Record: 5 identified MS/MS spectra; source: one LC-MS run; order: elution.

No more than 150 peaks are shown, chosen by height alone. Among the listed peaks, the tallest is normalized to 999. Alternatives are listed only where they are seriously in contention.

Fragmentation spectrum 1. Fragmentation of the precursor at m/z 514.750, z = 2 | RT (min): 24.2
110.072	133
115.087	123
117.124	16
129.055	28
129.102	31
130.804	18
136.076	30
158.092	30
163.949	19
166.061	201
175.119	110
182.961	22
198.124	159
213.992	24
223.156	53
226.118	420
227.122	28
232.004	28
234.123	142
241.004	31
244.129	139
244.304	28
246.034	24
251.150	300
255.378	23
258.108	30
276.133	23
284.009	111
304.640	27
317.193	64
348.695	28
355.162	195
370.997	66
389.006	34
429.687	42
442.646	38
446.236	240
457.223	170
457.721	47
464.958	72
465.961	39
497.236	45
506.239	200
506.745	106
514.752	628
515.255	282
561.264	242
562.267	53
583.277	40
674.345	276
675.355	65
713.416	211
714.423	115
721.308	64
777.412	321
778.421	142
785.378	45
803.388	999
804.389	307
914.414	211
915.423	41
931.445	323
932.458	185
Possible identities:
1. PQEIDEAAR (90%)
Assignments:
ion	m/z
y7	803.388
parent++	514.752
b2	226.118
y8	931.445
y7 13C	804.389
parent++ 13C	515.255
y6	674.345
y5	561.264
y4	446.236
y8-NH3	914.414
parent-NH3++	506.239
b3	355.162
y8-H2O++	457.223
a2	198.124
y1	175.119
parent-NH3++ 13C	506.745
y6 13C	675.355
y3	317.193
y5 13C	562.267
y8-H2O++ 13C	457.721
y7-H2O	785.378
y8-NH3 13C	915.423
b5	583.277
y1-NH3	158.092
internal QE	258.108
b2 13C	227.122

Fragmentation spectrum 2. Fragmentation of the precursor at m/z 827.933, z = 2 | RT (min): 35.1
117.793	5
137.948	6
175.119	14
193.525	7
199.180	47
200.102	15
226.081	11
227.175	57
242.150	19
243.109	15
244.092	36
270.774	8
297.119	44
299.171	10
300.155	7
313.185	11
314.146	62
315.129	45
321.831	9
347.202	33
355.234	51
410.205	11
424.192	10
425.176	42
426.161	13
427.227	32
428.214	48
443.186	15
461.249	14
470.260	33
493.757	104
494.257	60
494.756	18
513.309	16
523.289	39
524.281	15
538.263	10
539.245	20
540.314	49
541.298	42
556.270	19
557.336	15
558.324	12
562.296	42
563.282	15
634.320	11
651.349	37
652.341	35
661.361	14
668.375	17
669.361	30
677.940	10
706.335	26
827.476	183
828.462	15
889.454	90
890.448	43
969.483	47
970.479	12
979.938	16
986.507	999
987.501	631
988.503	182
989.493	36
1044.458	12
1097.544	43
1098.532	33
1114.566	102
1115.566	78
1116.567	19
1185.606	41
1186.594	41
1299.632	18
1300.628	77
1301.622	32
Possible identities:
1. LLQN[+0.9840]AQPPMVTNTAR (99%)
Assignments:
ion	m/z
y9	986.507
y9++	493.757
y10	1114.566
y8	889.454
y10 13C	1115.566
y12	1300.628
y9++ 13C	494.257
b2	227.175
b3	355.234
internal LQN[+0.9840]A	428.214
y9-NH3	969.483
a2	199.180
internal QN[+0.9840]A	315.129
y10-NH3	1097.544
y5	562.296
b5	541.298
y11	1185.606
b5-H2O	523.289
b6-H2O	651.349
internal QN[+0.9840]	244.092
b4	470.260
y3	347.202
y12 13C	1301.622
b6	669.361
y13-NH3++	706.335
internal LQ	242.150
y10 13C2	1116.567
y9++ 13C2	494.756
internal AQ	200.102
internal QN[+0.9840]AQ	443.186
y4	461.249
y1	175.119
y6	661.361
y9-NH3 13C	970.479

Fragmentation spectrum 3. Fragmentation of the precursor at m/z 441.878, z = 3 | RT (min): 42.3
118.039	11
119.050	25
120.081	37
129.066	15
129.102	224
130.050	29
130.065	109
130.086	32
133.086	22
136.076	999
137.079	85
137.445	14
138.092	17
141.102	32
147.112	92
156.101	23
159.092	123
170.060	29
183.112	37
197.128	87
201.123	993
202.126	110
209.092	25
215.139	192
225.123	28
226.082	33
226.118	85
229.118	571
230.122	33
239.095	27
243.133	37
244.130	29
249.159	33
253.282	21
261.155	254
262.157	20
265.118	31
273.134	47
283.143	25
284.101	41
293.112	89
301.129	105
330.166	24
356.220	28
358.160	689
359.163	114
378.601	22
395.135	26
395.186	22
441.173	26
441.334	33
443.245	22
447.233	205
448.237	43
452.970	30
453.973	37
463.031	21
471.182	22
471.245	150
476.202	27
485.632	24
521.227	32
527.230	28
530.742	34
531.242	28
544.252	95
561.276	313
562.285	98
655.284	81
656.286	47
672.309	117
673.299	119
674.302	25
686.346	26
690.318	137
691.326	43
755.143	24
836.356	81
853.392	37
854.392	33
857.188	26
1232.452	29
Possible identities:
1. DLELYENWNK (99%)
Assignments:
ion	m/z
Y immonium	136.076
a2	201.123
b3	358.160
b2	229.118
y4	561.276
y2	261.155
y1-H2O	129.102
y3	447.233
internal LE-CO	215.139
b4	471.245
y5	690.318
W immonium	159.092
y5-NH3	673.299
y5-H2O	672.309
b3 13C	359.163
a2 13C	202.126
internal NW	301.129
y4-NH3	544.252
y1	147.112
internal YE	293.112
Y immonium 13C	137.079
y6-NH3	836.356
internal NW-CO	273.134
y5 13C	691.326
y3 13C	448.237
internal LE	243.133
b2 13C	230.122
y1-NH3	130.086
internal YE-CO	265.118
y2-NH3	244.130
internal LEL	356.220
internal LE-H2O	225.123
y5-NH3 13C	674.302
a3	330.166
y2 13C	262.157

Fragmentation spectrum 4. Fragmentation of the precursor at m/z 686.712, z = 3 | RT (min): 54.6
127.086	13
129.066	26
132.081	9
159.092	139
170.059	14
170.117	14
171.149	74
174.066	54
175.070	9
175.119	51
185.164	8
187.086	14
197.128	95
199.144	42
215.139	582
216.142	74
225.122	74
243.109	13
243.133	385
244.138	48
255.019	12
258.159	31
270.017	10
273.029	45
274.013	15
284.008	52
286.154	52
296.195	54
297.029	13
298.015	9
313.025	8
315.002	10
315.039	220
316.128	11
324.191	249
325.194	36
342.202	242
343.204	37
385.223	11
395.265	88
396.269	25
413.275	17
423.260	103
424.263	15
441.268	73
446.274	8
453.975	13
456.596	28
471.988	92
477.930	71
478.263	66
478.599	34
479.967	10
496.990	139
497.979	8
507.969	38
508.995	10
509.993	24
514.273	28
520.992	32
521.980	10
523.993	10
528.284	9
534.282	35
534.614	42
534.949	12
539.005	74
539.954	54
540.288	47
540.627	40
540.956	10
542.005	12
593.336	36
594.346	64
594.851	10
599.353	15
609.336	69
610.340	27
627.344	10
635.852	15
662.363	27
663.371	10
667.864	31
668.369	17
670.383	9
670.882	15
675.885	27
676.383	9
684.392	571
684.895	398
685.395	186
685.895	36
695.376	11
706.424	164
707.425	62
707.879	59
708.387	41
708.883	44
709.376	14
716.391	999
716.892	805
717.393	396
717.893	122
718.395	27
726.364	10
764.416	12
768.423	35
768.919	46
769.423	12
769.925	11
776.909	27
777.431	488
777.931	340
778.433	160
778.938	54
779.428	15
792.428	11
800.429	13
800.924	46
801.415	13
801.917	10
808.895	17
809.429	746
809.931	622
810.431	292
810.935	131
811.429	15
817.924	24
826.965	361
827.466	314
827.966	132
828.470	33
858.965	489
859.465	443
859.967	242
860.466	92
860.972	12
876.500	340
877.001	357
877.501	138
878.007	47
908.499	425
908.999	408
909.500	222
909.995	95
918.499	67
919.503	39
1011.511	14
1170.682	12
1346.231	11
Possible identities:
1. EIVVWPM[+15.9949]LRPDIFTGLR (99%)
Assignments:
ion	m/z
y12++	716.391
y12++ 13C	716.892
y13++	809.429
y13++ 13C	809.931
a2	215.139
y12-CH4SO++	684.392
y14++	858.965
y13-CH4SO++	777.431
y14++ 13C	859.465
y15++	908.499
y15++ 13C	908.999
y12-CH4SO++ 13C	684.895
y12++ 13C2	717.393
b2	243.133
y14-CH4SO++	826.965
y15-CH4SO++ 13C	877.001
y15-CH4SO++	876.500
y13-CH4SO++ 13C	777.931
y14-CH4SO++ 13C	827.466
y13++ 13C2	810.431
b3-H2O	324.191
b3	342.202
y14++ 13C2	859.967
y15++ 13C2	909.500
y12-CH4SO++ 13C2	685.395
y6	706.424
y13-CH4SO++ 13C2	778.433
W immonium	159.092
y15-CH4SO++ 13C2	877.501
y14-CH4SO++ 13C2	827.966
y13++ 13C3	810.935
y12++ 13C3	717.893
b4-H2O	423.260
y15++ 13C3	909.995
y14++ 13C3	860.466
internal VV-CO	171.149
a2 13C	216.142
b2-H2O	225.122
b4	441.268
b5-H2O	609.336
y8	918.499
y10++	594.346
y6 13C	707.425
y12-NH3++	707.879
y13-CH4SO++ 13C3	778.938
internal VW	286.154
y1	175.119
b2 13C	244.138
y15-CH4SO++ 13C3	878.007
y13-NH3++	800.924
internal VV	199.144
y8 13C	919.503
b3 13C	343.204
y5	593.336
b3-H2O 13C	325.194
y12-CH4SO++ 13C3	685.895
y14-CH4SO++ 13C3	828.470
internal VW-CO	258.159
y11++	667.864
b5-H2O 13C	610.340
a4	413.275
y11++ 13C	668.369
b4-H2O 13C	424.263
a5	599.353
y13-H2O++	800.429
internal VVW	385.223
b5	627.344
y10++ 13C	594.851
y4	446.274

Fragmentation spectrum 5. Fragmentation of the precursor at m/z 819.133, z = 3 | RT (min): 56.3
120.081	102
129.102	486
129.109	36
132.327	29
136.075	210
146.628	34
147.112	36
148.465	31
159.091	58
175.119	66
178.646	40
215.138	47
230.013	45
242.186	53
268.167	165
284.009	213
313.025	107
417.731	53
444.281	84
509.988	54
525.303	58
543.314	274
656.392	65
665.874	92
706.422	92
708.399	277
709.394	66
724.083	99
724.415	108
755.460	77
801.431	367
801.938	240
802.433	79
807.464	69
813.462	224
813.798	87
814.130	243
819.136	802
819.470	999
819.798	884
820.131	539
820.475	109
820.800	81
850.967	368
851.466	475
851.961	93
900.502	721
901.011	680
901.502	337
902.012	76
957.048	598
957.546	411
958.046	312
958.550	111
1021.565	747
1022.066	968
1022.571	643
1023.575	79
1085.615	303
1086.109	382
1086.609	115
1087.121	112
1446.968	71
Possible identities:
1. ATIKEIVVWPMLRPDIFTGLR (90%)
Assignments:
ion	m/z
parent+++ 13C	819.470
y17++ 13C	1022.066
parent+++ 13C2	819.798
parent+++	819.136
y17++	1021.565
y15++	900.502
y15++ 13C	901.011
y17++ 13C2	1022.571
y16++	957.048
parent+++ 13C3	820.131
y14++ 13C	851.466
y16++ 13C	957.546
y18++ 13C	1086.109
y14++	850.967
y13++	801.431
y16++ 13C2	958.046
y18++	1085.615
y12++	708.399
b5	543.314
parent-NH3+++ 13C2	814.130
y13++ 13C	801.938
parent-NH3+++	813.462
b3-H2O	268.167
y18++ 13C2	1086.609
y16++ 13C3	958.550
F immonium	120.081
y14++ 13C2	851.961
y6	706.422
parent-NH3+++ 13C	813.798
y13++ 13C2	802.433
b7	755.460
y1	175.119
b6	656.392
W immonium	159.091
b5-H2O	525.303
internal IK	242.186
internal TI	215.138

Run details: Sample: Homo sapiens. Proteins were subjected to digestion with trypsin. Fragmentation method: HCD.